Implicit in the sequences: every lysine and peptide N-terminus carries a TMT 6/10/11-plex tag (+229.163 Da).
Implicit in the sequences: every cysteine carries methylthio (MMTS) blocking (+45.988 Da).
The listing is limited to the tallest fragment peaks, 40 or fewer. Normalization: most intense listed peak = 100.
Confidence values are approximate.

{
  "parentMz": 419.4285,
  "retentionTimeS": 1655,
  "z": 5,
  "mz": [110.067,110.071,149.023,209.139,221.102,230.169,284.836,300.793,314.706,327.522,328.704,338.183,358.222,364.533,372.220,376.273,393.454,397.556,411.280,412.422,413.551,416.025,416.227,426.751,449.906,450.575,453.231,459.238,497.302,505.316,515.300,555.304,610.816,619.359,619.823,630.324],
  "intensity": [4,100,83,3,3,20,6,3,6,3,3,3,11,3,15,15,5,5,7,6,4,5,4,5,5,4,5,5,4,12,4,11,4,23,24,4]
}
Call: RGAAASHTQEHVNEK - near certain, 99%
Mods: only the fixed ones
Mass error: -5.6 ppm
Protein match: Calpastatin (Cast, P27321)
Location: 16-30
Stretches of unproven order: R1-A5, H7-Q9
Identified fragments: 376.273 y1 | 505.316 y2 | 619.359 y3 | 328.704 b5++ | 372.220 b6++ | 555.304 b9++ | 619.823 b10++ | 413.551 b10+++ | 459.238 b11+++ | 497.302 b3-NH3 | 610.816 b10-H2O++ | 416.025 prec-NH3^5 | 110.071 imm(H) | 230.169 whole tag | 416.227 prec-NH3^5 13C

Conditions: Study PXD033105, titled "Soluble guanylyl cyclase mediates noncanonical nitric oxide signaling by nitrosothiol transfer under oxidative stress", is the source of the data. Organisms in this study: Mus musculus and Rattus norvegicus. The proteins underwent trypsin digestion. Acquisition instrument: Q Exactive HF.